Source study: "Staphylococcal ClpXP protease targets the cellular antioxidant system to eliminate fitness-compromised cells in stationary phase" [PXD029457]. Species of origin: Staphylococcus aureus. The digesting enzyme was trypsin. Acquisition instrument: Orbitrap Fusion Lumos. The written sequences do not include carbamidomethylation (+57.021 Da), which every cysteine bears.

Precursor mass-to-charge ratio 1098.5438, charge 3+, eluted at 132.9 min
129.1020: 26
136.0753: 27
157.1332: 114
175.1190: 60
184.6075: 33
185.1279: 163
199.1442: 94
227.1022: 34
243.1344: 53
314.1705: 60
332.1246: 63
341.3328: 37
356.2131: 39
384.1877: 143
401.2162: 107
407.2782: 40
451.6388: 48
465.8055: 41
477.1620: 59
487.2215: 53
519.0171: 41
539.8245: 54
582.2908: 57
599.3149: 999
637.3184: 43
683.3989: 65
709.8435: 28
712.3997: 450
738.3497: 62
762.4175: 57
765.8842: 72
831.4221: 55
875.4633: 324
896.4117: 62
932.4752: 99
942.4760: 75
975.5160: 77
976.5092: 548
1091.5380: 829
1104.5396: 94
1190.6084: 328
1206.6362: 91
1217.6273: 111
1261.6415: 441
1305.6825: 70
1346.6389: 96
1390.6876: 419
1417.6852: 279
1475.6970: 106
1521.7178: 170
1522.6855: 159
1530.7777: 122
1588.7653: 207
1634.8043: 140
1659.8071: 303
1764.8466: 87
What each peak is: 175.1190: y1 +R, 401.2162: y3 +PE, 599.3149: y5 +PT, 712.3997: y6 +I, 875.4633: y7 +Y, 976.5092: y8 +T, 1091.5380: y9 +D, 1190.6084: y10 +V, 1261.6415: y11 +A, 1390.6876: y12 +E, 1521.7178: y13 +M, 1634.8043: y14 +L, 185.1279: b2 +AL, 314.1705: b3 +E, 1417.6852: b12, 1530.7777: b13 +L, 765.8842: b13^2, 1659.8071: b14 +E, 384.1877: y3-17, 582.2908: y5-17, 157.1332: a2, 227.1022: int(PE), 243.1344: int(LE), 332.1246: int(MEA), 136.0753: imm Y
Sequence: ALEGDAQYEEK(but)ILELMEAVDTYIPTPER (0.55)